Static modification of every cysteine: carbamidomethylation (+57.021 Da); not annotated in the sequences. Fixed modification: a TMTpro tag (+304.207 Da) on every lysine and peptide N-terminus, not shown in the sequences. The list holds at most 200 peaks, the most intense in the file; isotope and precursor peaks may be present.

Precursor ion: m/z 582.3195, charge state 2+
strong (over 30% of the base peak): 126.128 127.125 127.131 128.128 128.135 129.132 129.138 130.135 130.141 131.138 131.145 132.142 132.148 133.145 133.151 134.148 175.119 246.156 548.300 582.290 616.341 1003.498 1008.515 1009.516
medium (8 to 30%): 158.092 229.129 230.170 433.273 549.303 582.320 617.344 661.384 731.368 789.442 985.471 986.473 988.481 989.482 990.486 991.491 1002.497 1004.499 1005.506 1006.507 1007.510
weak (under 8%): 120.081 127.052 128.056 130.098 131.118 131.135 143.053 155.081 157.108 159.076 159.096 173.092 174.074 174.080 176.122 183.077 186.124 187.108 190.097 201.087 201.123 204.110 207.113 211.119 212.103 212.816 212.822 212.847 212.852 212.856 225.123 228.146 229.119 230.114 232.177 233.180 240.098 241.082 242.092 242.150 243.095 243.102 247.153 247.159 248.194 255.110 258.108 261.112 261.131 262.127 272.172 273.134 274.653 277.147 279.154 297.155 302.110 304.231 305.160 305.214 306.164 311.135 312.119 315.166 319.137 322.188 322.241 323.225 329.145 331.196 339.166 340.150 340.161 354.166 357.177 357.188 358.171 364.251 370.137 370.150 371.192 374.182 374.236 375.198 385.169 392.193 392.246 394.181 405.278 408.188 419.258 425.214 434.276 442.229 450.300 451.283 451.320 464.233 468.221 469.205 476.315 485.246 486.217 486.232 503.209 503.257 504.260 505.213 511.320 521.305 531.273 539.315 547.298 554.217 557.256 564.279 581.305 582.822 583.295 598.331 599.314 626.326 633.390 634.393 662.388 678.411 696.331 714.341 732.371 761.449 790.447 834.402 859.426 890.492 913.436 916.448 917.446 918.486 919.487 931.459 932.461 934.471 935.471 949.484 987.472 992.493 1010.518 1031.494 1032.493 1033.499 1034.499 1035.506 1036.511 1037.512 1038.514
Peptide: QDLQEAR
How sure: 99%
Modified residues: only the fixed ones; Molecular formula: C42[13C]7H83N13[15N]2O17; Explained intensity: 73%; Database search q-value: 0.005; Order not fixed by the main ion series: none
Ions assigned:
ion	m/z
reporter ion	126.128
reporter ion	127.125
reporter ion	127.131
reporter ion	128.128
reporter ion	128.135
reporter ion	129.132
reporter ion	129.138
reporter ion	130.135
reporter ion	130.141
reporter ion	131.135
reporter ion	131.138
reporter ion	131.145
reporter ion	132.142
reporter ion	132.148
reporter ion	133.145
reporter ion	133.151
reporter ion	134.148
y1-H2O	157.108
y1-NH3	158.092
y1-NH3 iso1	159.096
int EA-CO	173.092
y1	175.119
y1 iso1	176.122
int EA-H2O	183.077
int EA	201.087
int DL-CO	201.123
y2-H2O	228.146
int DL	229.119
y2-NH3	229.129
int QE-CO	230.114
int QE-H2O	240.098
int LQ	242.150
y2	246.156
y2 iso1	247.159
int QE	258.108
intact tag	305.214
int QEA-H2O	311.135
int QEA	329.145
int DLQ	357.177
y3-H2O	357.188
y3-NH3	358.171
int LQE	371.192
y3	375.198
a1	405.278
b1	433.273
b1 iso1	434.276
int LQEA	442.229
y4-H2O	485.246
int DLQE	486.217
y4-NH3	486.232
y4	503.257
y4 iso1	504.260
b2-NH3	531.273
b2	548.300
b2 iso1	549.303
prec++	582.320
prec++ iso1	582.822
y5-H2O	598.331
y5-NH3	599.314
y5	616.341
y5 iso1	617.344
a3	633.390
a3 iso1	634.393
b3	661.384
b3 iso1	662.388
y6-NH3	714.341
y6	731.368
y6 iso1	732.371
a4	761.449
b4	789.442
b4 iso1	790.447
a5	890.492
b5	918.486
b5 iso1	919.487

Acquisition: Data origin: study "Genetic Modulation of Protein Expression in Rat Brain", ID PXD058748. The origin of the sample is Rattus norvegicus. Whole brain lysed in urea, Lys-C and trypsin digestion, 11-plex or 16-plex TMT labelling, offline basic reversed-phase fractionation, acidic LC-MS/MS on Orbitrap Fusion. The sample: material: whole brain. Digestion enzyme: trypsin. Fragment spectra were generated by HCD and measured on Orbitrap Fusion.